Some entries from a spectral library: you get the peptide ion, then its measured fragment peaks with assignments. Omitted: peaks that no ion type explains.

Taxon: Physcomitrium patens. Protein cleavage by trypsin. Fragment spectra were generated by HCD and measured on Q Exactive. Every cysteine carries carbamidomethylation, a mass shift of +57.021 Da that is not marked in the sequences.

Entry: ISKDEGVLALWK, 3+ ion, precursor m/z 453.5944
129.10|100 = y1-18
130.09|18 = y1-17
147.11|36 = y1
159.09|71 = immonium W
173.13|25 = a2
201.12|11 = b2
302.10|17 = internal DEG
315.70|19 = y5(2+)
333.19|66 = y2
446.28|35 = y3
517.31|55 = y4
630.31|25 = b6
630.40|39 = y5
Conf.: very high

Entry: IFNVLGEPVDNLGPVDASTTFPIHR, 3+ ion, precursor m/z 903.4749
120.08|29 = immonium F
175.12|29 = y1
186.12|42 = internal NV-28
214.12|18 = internal NV
233.16|49 = a2
261.16|40 = b2
262.12|37 = internal FN
312.15|32 = internal PVD
327.20|15 = internal NVL
361.19|24 = internal FNV
375.20|100 = b3
426.20|20 = internal PVDN
446.28|38 = a4
474.27|42 = b4
522.32|64 = y4
539.28|14 = internal PVDNL
669.38|23 = y5
699.36|14 = y13(2+)
812.92|13 = y15(2+)
958.51|24 = y8
959.99|18 = y18-17(2+)
968.50|92 = y18(2+)
1029.55|40 = y9
1061.53|24 = y20(2+)
1109.57|18 = y21-17(2+)
1118.07|23 = y21(2+)
1144.57|32 = y10
1167.59|15 = y22(2+)
1340.70|49 = y12
1397.72|71 = y13
Conf.: very high

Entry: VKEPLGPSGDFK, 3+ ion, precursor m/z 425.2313
120.08|22 = immonium F
127.09|19 = internal GP-28
129.10|100 = y1-18
130.09|15 = y1-17
147.11|27 = y1
155.08|10 = internal GP
179.11|18 = b3(2+)
228.17|14 = b2
260.09|8 = internal SGD
268.13|7 = y5-18(2+)
276.17|8 = y2-18
294.18|71 = y2
325.66|32 = y6(2+)
357.14|25 = internal PSGD
357.21|13 = b3
454.26|10 = b4
466.23|15 = y4
553.26|42 = y5
624.38|8 = b6
650.32|22 = y6
707.34|31 = y7
917.47|11 = y9
Conf.: very high

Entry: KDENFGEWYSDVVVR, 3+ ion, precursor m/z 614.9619
120.08|34 = immonium F
136.08|89 = immonium Y
159.09|100 = immonium W
175.12|18 = y1
187.09|26 = b3(2+)
373.25|29 = y3
472.32|37 = y4
587.35|32 = y5
674.38|84 = y6
820.35|29 = b7
837.44|29 = y7
Conf.: very high